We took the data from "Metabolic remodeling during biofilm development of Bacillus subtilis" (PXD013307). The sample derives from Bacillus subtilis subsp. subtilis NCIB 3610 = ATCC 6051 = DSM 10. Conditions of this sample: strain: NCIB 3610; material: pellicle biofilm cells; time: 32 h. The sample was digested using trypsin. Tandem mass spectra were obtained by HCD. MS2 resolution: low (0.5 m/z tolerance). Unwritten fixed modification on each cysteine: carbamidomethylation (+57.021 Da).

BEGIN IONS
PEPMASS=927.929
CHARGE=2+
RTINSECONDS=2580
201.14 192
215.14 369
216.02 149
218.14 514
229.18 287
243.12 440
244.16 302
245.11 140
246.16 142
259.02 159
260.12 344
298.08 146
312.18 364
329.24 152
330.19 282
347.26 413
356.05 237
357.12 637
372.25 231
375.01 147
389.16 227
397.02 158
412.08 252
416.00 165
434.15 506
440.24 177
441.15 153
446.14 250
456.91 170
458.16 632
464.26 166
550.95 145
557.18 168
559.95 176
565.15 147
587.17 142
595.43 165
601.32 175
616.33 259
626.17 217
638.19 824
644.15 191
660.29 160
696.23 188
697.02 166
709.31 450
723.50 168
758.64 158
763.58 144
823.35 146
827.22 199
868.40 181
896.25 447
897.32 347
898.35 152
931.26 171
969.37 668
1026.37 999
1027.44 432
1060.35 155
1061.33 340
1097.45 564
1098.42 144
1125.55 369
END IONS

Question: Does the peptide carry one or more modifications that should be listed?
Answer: No modification to report.

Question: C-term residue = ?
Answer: Residue: lysine (K).

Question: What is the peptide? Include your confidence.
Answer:
- TPMQWNAGPYAGFSEAK (confidence 99%)

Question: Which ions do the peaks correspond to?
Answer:
y2	218.14
b3-H2O	312.18
b3	330.19
y3	347.26
y4	434.15
b4	458.16
a5	616.33
b5-H2O	626.17
y6	638.19
b5	644.15
y7	709.31
y14^2	763.58
b8-H2O or y16-H2O^2	868.40
y9	969.37
y10	1026.37
y10 iso1	1027.44
y11	1097.45
y11 iso1	1098.42

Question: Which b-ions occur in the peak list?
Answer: b3, b4 and b5.